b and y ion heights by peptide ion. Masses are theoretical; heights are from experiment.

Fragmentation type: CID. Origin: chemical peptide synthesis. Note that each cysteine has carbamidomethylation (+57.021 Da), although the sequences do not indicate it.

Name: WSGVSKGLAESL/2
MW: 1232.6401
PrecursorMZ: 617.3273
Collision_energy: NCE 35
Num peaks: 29
219.134 380 y2
274.119 260 b2
331.140 70 b3
348.177 80 y3
351.682 10 b7^2
359.211 20 y7^2
402.727 60 y8^2
419.214 170 y4
430.208 320 b4
443.743 20 b9^2
452.261 50 y9^2
480.772 40 y10^2
508.264 190 b10^2
517.241 120 b5
524.288 30 y11^2
532.298 70 y5
551.780 529 b11^2
589.319 380 y6
645.336 140 b6
702.357 50 b7
717.414 160 y7
804.446 999 y8
815.441 500 b8
886.478 360 b9
903.515 110 y9
960.536 999 y10
1015.521 709 b10
1047.568 150 y11
1102.553 60 b11

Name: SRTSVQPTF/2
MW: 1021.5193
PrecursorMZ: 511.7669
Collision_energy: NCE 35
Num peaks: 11
166.086 60 y1
244.140 20 b2
267.134 20 y2
364.187 829 y3
378.704 50 b7^2
429.227 470 b8^2
492.245 150 y4
531.289 170 b5
659.347 999 b6
779.393 20 y7
857.448 140 b8

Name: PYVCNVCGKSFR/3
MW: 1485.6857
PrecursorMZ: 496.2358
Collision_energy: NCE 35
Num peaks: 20
175.119 10 y1
261.123 140 b2
297.672 10 y5^2
322.187 10 y2
360.192 40 b3
377.687 50 y6^2
409.219 90 y3
427.221 20 y7^2
484.243 50 y8^2
520.222 10 b4
537.314 10 y4
564.258 190 y9^2
594.336 70 y5
613.792 999 y10^2
634.265 30 b5
695.324 470 y11^2
733.334 40 b6
754.366 70 y6
853.435 10 y7
967.478 10 y8

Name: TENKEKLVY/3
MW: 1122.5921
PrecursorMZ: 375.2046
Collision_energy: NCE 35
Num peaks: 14
182.081 629 y1
231.098 200 b2
281.150 30 y2
301.643 20 b5^2
345.140 50 b3
365.690 40 b6^2
390.237 10 y6^2
422.232 70 b7^2
447.258 330 y7^2
471.766 999 b8^2
511.779 170 y8^2
522.329 60 y4
651.371 20 y5
730.373 10 b6

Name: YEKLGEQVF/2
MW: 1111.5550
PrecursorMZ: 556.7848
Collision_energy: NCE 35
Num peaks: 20
166.086 150 y1
265.155 589 y2
293.113 430 b2
360.682 60 b6^2
393.213 80 y3
410.732 20 y7^2
421.208 200 b3
424.711 230 b7^2
474.245 939 b8^2
475.253 230 y8^2
522.256 50 y4
534.292 519 b4
579.277 60 y5
591.314 110 b5
692.361 210 y6
720.356 200 b6
820.456 999 y7
848.415 609 b7
947.483 669 b8
949.499 60 y8

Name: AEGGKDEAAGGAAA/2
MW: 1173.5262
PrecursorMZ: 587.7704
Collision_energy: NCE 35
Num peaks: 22
201.087 30 b2
232.129 10 y3
289.151 10 y4
346.172 70 y5
417.209 60 y6
443.225 80 b5
472.209 120 b11^2
488.246 140 y7
507.728 999 b12^2
543.247 909 b13^2
552.252 60 y13^2
558.252 60 b6
617.289 10 y8
687.294 60 b7
732.316 20 y9
758.332 160 b8
829.369 210 b9
886.390 70 b10
917.432 10 y11
943.412 60 b11
974.454 120 y12
1014.449 240 b12

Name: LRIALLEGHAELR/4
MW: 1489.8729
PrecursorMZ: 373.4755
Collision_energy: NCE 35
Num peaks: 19
227.660 60 b4^2
270.192 310 b2
271.140 20 y7^3
284.202 220 b5^2
288.203 20 y2
308.835 400 y8^3
313.174 10 y5^2
340.745 230 b6^2
341.685 160 y6^2
346.529 120 y9^3
383.277 40 b3
405.266 40 b7^2
406.206 769 y7^2
454.314 160 b4
459.937 10 y12^3
462.749 999 y8^2
519.291 110 y9^2
567.398 230 b5
680.482 10 b6

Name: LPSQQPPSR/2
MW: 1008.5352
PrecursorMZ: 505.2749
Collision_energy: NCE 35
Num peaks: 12
211.144 30 b2
298.176 10 b3
359.204 20 y3
400.206 20 y7^2
426.235 60 b4
448.733 999 y8^2
456.257 430 y4
554.293 130 b5
584.315 180 y5
712.374 50 y6
799.406 150 y7
896.458 20 y8

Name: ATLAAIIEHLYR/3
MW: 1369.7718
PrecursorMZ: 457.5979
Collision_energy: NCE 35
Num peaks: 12
173.092 60 b2
286.176 20 b3
357.213 40 b4
359.188 10 y5^2
415.730 40 y6^2
428.250 20 b5
451.266 330 y3
472.272 60 y7^2
507.790 220 y8^2
543.309 290 y9^2
599.851 999 y10^2
650.375 40 y11^2

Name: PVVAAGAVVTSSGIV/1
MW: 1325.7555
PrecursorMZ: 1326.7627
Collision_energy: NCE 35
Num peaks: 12
495.293 30 b6
566.330 90 b7
665.398 190 b8
764.466 200 b9
865.514 160 b10
889.499 10 y10
952.546 90 b11
960.536 20 y11
1031.573 20 y12
1039.578 90 b12
1096.600 180 b13
1209.684 999 b14

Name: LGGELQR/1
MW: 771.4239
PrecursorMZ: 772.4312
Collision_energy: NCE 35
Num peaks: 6
303.178 125 y2
357.177 999 b4
416.262 187 y3
470.261 437 b5
598.320 187 b6
659.347 187 y6